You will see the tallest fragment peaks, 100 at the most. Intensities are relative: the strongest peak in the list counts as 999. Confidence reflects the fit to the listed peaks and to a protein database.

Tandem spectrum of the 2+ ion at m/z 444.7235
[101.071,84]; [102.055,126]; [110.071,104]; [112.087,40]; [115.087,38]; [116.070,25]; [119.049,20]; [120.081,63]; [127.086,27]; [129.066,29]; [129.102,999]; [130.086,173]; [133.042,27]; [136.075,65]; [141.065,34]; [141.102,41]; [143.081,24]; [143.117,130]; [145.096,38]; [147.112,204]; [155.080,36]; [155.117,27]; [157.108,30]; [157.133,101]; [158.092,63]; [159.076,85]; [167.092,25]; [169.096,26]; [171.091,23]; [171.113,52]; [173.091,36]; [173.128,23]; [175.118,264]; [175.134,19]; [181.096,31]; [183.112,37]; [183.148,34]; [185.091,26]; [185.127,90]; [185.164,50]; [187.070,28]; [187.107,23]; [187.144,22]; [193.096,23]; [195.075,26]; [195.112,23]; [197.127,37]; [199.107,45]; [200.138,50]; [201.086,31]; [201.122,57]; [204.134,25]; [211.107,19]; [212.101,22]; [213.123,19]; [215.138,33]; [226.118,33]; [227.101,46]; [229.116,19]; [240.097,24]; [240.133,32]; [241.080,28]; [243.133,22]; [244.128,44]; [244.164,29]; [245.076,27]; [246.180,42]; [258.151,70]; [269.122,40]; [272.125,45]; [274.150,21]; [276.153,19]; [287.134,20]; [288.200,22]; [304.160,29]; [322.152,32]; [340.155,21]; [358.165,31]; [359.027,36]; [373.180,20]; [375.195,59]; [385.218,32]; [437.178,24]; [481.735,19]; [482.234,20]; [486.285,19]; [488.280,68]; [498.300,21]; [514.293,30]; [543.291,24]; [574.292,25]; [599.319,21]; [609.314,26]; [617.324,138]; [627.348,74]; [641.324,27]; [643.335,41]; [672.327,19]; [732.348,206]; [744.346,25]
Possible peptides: {"(+57.02)-VDELAER": "uncertain"}
Precursor neutral mass: 887.432 Da
Peak annotations: [(129.102, "a1"), (175.118, "y1"), (732.348, "y6"), (617.324, "y5"), (102.055, "E immonium"), (488.280, "y4"), (158.092, "y1-NH3"), (375.195, "y3"), (272.125, "b2"), (244.128, "a2"), (112.087, "R-NH3 immonium"), (358.165, "y3-NH3"), (157.108, "y1-H2O"), (304.160, "y2"), (599.319, "y5-H2O"), (287.134, "y2-NH3")]

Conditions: Proteins were cut into peptides with trypsin. Fragmentation: HCD; instrument: Q Exactive HF.